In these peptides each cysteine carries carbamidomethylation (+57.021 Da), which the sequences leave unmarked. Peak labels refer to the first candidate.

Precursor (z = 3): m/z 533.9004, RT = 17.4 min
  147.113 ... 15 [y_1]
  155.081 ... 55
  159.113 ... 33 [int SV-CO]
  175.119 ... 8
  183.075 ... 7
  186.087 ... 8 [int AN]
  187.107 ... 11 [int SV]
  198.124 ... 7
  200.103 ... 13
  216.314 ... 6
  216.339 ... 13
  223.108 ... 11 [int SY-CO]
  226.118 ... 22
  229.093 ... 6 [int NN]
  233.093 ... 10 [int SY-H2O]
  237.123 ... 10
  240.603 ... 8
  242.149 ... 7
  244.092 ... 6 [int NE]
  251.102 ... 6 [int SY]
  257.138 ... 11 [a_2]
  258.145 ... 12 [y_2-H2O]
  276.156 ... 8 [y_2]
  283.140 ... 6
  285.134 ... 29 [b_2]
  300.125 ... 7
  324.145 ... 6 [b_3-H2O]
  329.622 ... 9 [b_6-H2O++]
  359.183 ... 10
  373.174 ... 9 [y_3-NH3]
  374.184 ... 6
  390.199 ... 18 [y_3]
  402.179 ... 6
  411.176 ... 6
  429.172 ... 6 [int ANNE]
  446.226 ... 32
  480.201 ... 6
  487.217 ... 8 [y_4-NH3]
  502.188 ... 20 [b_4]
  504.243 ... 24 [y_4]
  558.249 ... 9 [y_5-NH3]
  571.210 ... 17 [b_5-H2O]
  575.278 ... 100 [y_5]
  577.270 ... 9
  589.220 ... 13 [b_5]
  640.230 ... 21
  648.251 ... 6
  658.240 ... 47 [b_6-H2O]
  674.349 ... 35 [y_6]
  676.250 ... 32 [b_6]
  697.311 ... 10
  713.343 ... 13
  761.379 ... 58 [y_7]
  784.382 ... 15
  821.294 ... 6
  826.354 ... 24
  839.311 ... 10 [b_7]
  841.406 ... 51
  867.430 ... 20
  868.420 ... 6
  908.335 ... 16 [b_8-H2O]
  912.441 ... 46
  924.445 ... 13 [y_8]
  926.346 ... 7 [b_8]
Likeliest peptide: HFGCSSYSVANNEK
Probability: 99%
Other contenders: none in contention
Chemical formula: C67H98N20O24S
Share of listed intensity explained: 57%
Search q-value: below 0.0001
Observed mass: 1598.679 Da
Stretches of unproven order: H1-F2, G3-C4

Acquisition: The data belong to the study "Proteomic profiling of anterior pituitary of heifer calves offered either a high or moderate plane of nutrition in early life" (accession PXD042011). Sample source (organism): Bos taurus. The sample: material: anterior pituitary; time: 21 weeks of age. The protein sample was treated with trypsin for digestion. Recorded with HCD fragmentation (instrument: Q Exactive HF).